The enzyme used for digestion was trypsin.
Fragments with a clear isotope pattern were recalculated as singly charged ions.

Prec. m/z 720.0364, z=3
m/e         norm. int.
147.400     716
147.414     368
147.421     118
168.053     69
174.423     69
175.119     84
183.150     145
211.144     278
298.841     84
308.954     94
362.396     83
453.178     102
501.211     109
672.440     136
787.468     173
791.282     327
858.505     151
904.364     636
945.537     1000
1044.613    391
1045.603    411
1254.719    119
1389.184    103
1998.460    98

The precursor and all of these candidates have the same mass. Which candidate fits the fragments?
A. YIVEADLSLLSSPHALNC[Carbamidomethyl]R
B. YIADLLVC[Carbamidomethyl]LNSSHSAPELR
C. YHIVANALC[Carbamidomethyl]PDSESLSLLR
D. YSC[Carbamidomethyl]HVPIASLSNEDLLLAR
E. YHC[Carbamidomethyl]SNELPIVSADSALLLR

E, i.e. YHC[Carbamidomethyl]SNELPIVSADSALLLR. Count the b and y ions that match: 1 for A, 1 for B, 1 for C, 1 for D and 9 for E.

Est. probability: 99%
Peaks accounted for:
175.12  y(1)
183.15  internal LP-CO
211.14  internal LP
501.21  b(8) 2+
672.44  y(6)
787.47  y(7)
791.28  b(6)
858.51  y(8)
904.36  b(7)
945.54  y(9)
1044.61  y(10)